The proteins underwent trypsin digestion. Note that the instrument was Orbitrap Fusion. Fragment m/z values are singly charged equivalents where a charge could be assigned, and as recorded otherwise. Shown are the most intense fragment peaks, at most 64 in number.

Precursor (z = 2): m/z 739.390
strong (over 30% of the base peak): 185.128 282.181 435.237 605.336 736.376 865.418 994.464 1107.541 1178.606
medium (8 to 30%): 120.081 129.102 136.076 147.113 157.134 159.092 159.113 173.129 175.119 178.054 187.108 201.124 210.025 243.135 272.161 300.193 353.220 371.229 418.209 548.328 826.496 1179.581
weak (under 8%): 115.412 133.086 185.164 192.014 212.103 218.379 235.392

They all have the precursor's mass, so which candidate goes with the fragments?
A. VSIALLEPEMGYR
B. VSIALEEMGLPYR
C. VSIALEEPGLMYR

VSIALEEMGLPYR, labeled B. Ion types: b and y; matched: 7 for A, 12 for B and 9 for C.

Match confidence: confident
What each peak is: 175.12 = y1; 435.24 = y3; 548.33 = y4; 605.34 = y5; 736.38 = y6; 865.42 = y7; 994.46 = y8; 1107.54 = y9; 1178.61 = y10; 187.11 = b2; 300.19 = b3; 371.23 = b4; 418.21 = y3-NH3; 282.18 = b3-H2O; 353.22 = b4-H2O; 159.11 = a2; 157.13 = internal-IA-CO; 173.13 = internal-SI-CO; 185.13 = internal-IA; 201.12 = internal-SI; 243.14 = internal-LE; 272.16 = internal-SIA; 136.08 = immonium Y